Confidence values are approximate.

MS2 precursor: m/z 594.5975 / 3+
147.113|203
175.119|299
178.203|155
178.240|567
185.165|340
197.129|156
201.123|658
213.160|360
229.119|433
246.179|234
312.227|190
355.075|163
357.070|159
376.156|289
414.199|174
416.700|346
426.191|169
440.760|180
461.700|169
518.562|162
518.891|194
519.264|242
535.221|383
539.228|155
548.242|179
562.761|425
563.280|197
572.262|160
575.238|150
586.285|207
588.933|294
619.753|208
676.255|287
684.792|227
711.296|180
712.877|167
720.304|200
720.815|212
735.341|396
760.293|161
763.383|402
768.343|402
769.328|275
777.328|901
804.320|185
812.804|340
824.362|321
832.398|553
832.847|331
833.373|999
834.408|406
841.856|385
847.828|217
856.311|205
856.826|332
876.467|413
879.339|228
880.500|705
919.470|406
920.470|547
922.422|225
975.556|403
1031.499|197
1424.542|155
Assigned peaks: y1 at 175.119 | y4 at 519.264 | y6 at 735.341 | y7 at 832.398 | y7 2+ at 416.700 | y10 at 1031.499 | y13 2+ at 684.792 | y14 2+ at 720.304 | y15 2+ at 777.328 | y15 3+ at 518.562 | y16 2+ at 841.856 | b2 at 229.119 | b4 at 414.199 | b9 at 879.339 | y12-NH3 2+ at 619.753 | y14-H2O 2+ at 711.296 | y15-H2O 2+ at 768.343 | y16-H2O 2+ at 832.847 | a2 at 201.123 | p-NH3 3+ at 588.933
Rank 1: VENAIADGAAPSEAWSR and a calcium ion in place of two protons (+37.947 Da), position not fixed by the fragments - highly likely
Protein match: Photosystem II CP47 reaction center protein (psbB, Q1XDG4) | Protein positions: 288-304 | Observed mass: 1780.771 Da

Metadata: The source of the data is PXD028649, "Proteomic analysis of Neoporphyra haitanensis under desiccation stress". Sample from Pyropia haitanensis. The study asks how the intertidal red alga Neoporphyra haitanensis responds at the protein level to desiccation and rehydration cycling. Thalli were air-dried to set relative water contents and then rehydrated. These runs compare fully hydrated thalli with thalli dried to 5% relative water content, using label-free proteomics. Recorded for this sample: material: thalli; treatment: desiccation to 5% relative water content. The sample was digested using trypsin. How were the spectra acquired? On Orbitrap Fusion Lumos, using HCD.